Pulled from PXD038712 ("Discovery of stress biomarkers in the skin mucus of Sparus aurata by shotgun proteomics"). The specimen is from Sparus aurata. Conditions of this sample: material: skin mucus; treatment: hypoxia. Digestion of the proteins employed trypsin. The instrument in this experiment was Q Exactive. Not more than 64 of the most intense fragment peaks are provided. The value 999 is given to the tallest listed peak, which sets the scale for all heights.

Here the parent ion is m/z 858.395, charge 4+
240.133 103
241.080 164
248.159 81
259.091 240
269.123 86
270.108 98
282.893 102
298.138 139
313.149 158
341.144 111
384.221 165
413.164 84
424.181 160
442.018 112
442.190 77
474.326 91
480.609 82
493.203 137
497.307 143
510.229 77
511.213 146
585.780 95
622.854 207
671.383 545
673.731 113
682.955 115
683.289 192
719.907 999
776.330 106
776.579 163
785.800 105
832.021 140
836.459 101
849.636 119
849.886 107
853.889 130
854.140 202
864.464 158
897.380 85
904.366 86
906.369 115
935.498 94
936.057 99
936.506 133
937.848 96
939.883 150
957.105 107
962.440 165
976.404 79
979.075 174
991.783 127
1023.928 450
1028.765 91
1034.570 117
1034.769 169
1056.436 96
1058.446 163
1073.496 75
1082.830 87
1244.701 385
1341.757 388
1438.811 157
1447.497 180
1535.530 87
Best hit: QGTATSPSGGKGGDDDDDDDTPPPIVAPRPEHTK
Match probability: 0.60
Fragment matches:
248.16  y2 +TK
864.46  y7
935.50  y8 +A
1034.57  y9 +V
1244.70  y11 +PI
622.85  y11²⁺
1341.76  y12 +P
671.38  y12²⁺
1438.81  y13 +P
719.91  y13²⁺
962.44  y28³⁺
269.12  b3-H2O
270.11  b3-NH3
341.14  b4-NH3
442.19  b5-NH3
853.89  precursor-H2O⁴⁺
854.14  precursor-NH3⁴⁺